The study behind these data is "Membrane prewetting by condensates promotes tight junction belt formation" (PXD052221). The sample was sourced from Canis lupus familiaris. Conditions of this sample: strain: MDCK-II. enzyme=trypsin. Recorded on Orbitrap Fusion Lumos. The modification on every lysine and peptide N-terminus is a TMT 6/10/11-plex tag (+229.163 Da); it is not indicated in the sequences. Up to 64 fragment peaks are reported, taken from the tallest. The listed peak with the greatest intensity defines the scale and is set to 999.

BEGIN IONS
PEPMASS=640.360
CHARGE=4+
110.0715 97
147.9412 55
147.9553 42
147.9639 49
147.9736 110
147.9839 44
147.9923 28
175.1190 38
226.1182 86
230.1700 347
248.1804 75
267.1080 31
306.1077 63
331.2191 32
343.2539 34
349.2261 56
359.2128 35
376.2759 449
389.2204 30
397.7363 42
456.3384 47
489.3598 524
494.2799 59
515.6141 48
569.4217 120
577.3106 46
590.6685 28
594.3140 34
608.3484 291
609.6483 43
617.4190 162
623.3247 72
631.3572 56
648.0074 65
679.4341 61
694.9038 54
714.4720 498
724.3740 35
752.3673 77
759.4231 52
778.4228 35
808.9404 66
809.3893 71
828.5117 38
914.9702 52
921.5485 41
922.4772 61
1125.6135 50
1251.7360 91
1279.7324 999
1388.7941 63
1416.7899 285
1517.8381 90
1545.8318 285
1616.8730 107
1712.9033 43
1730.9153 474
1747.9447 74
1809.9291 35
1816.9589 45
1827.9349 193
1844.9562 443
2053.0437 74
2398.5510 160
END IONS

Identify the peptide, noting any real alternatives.
TYEEGLKHEANNPQLK - very high, 99%

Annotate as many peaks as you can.
110.0715 imm(H); 226.1182 internal PQ; 230.1700 whole tag; 267.1080 internal HE; 331.2191 b1; 349.2261 y4-NH3 2+; 376.2759 y1; 489.3598 y2; 494.2799 b2; 617.4190 y3; 623.3247 b3; 648.0074 b13 3+; 714.4720 y4; 724.3740 a4; 752.3673 b4; 808.9404 b10 2+; 809.3893 b5; 828.5117 y5; 922.4772 b6; 1125.6135 y8-NH3; 1251.7360 a7; 1279.7324 b7; 1388.7941 a8; 1416.7899 b8; 1517.8381 a9; 1545.8318 b9; 1616.8730 b10; 1712.9033 b11-H2O; 1730.9153 b11; 1816.9589 a12; 1827.9349 b12-NH3; 1844.9562 b12; 2053.0437 b14-NH3

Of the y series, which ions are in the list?
y1, y2, y3, y4 and y5.

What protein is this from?
Stress-induced-phosphoprotein 1 (STIP1, A0A8C0SPC5), residues 140 to 155 (other genes whose proteins hold it: 2).

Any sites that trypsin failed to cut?
1 skipped, after K7.

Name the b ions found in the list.
b1, b2, b3, b4, b5, b6, b7, b8, b9, b10, b11, b12 and b13.